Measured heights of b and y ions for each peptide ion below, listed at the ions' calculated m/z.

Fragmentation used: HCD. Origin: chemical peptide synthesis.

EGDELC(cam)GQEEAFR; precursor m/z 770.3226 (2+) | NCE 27
175.119=0.104 = y1
187.071=0.009 = b2
302.098=0.122 = b3
322.187=0.136 = y2
393.224=0.168 = y3
431.141=0.175 = b4
498.714=0.083 = y8^2
522.267=0.152 = y4
544.225=0.112 = b5
555.256=0.063 = y9^2
619.777=0.009 = y10^2
651.310=0.223 = y5
704.256=0.050 = b6
705.801=0.007 = y12^2
779.368=0.101 = y6
836.390=0.824 = y7
889.336=0.016 = b8
996.420=1.000 = y8
1018.378=0.014 = b9
1109.504=0.252 = y9
1147.421=0.010 = b10
1218.458=0.009 = b11
1238.547=0.041 = y10
1353.574=0.013 = y11
1365.526=0.006 = b12
1410.595=0.004 = y12

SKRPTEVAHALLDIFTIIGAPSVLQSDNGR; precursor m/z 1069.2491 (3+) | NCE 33
175.119=0.054 = y1
232.140=0.383 = y2
346.183=0.016 = y3
372.235=0.027 = b3
503.775=0.123 = b9^2
539.294=0.304 = b10^2
595.836=0.280 = b11^2
652.378=0.177 = b12^2
699.378=0.023 = b6
709.891=1.000 = b13^2
766.433=0.391 = b14^2
798.447=0.041 = b7
839.967=0.281 = b15^2
869.484=0.084 = b8
890.491=0.355 = b16^2
947.033=0.234 = b17^2
1003.575=0.148 = b18^2
1006.543=0.064 = b9
1032.086=0.125 = b19^2
1067.605=0.144 = b20^2
1077.580=0.044 = b10
1190.664=0.035 = b11
1418.775=0.044 = b13

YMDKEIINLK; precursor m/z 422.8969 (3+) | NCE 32
147.113=1.000 = y1
244.166=0.039 = y4^2
260.197=0.604 = y2
295.111=0.117 = b2
334.141=0.024 = b5^2
374.240=0.919 = y3
410.138=0.066 = b3
429.276=0.464 = y7^2
486.790=0.440 = y8^2
487.324=0.880 = y4
538.233=0.071 = b4
552.310=0.377 = y9^2
600.408=0.618 = y5
667.276=0.255 = b5
729.451=0.765 = y6
780.360=0.091 = b6
857.545=0.160 = y7
972.572=0.171 = y8

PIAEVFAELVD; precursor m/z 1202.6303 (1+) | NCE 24
211.144=0.009 = b2
282.181=0.024 = b3
411.224=0.117 = b4
475.240=0.004 = y4
510.292=0.262 = b5
546.277=0.005 = y5
657.361=0.238 = b6
693.345=0.044 = y6
728.398=0.258 = b7
792.414=0.020 = y7
857.440=0.673 = b8
921.456=0.008 = y8
970.524=1.000 = b9
992.494=0.006 = y9
1069.593=0.696 = b10

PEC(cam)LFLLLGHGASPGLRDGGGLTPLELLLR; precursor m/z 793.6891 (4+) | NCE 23
175.119=0.045 = y1
227.103=1.000 = b2
288.203=0.036 = y2
387.133=0.397 = b3
401.287=0.039 = y3
427.279=0.544 = y7^2
477.803=0.077 = y8^2
500.217=0.264 = b4
514.371=0.117 = y4
590.813=0.335 = b10^2
619.324=0.175 = b11^2
643.414=0.048 = y5
647.286=0.108 = b5
654.842=0.243 = b12^2
698.358=0.283 = b13^2
710.399=0.414 = y21^3
729.406=0.313 = y22^3
740.053=0.071 = b22^3
760.370=0.111 = b6
767.101=0.252 = y23^3
773.735=0.500 = b23^3
804.796=0.260 = y24^3
842.490=0.274 = y25^3
853.551=0.249 = y7
873.454=0.125 = b7
889.020=0.253 = y17^2
891.513=0.372 = y26^3
929.208=0.274 = y27^3
932.536=0.144 = y18^2
968.055=0.164 = y19^2
982.551=0.910 = y28^3
986.538=0.083 = b8
996.565=0.391 = y20^2
1025.566=0.235 = y29^3
1065.095=0.069 = y21^2
1093.606=0.087 = y22^2
1109.576=0.049 = b22^2
1160.099=0.113 = b23^2

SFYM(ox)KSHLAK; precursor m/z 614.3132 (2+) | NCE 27
147.113=0.482 = y1
218.150=0.425 = y2
235.108=0.427 = b2
398.171=0.339 = b3
497.263=1.000 = y8^2
541.260=0.330 = b9^2
555.325=0.223 = y5
570.797=0.291 = y9^2
683.420=0.233 = y6
830.455=0.265 = y7
993.519=0.540 = y8
1010.476=0.405 = b8
1081.514=0.357 = b9

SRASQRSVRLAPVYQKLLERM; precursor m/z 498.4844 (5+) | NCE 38
150.058=0.349 = y1
306.159=0.142 = y2
381.223=0.067 = b10^3
404.902=0.186 = b11^3
435.202=0.337 = y3
437.253=0.265 = b12^3
470.276=0.738 = b13^3
524.630=0.423 = b14^3
548.286=1.000 = y4
567.317=0.450 = b15^3
590.331=0.069 = y9^2
610.015=0.135 = b16^3
655.376=0.093 = b12^2
661.370=0.749 = y5
696.402=0.322 = y17^3
704.910=0.310 = b13^2
786.442=0.157 = b14^2
789.465=0.208 = y6

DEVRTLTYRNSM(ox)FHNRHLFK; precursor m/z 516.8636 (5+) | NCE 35
147.113=1.000 = y1
204.136=0.042 = y3^2
234.147=0.025 = y5^3
245.077=0.295 = b2
250.627=0.032 = b4^2
294.181=0.283 = y2
301.151=0.044 = b5^2
317.847=0.036 = y7^3
407.265=0.042 = y3
407.738=0.108 = y6^2
476.267=0.199 = y7^2
500.246=0.088 = b4
549.801=0.077 = y8^2
589.295=0.131 = y13^3
622.978=0.208 = y14^3
623.319=0.243 = y9^2
668.336=0.148 = b11^2
725.348=0.084 = b17^3
746.388=0.041 = y17^3
814.468=0.050 = y6

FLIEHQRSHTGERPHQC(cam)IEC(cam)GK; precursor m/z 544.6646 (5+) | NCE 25
147.113=0.114 = y1
204.134=0.112 = y2
261.160=1.000 = b2
364.165=0.229 = y3
447.694=0.311 = y7^2
493.208=0.312 = y4
609.312=0.916 = b15^3
651.304=0.212 = y16^3
705.341=0.151 = b17^3
739.676=0.224 = y18^3
766.322=0.141 = y6
782.691=0.377 = y19^3
786.356=0.285 = y13^2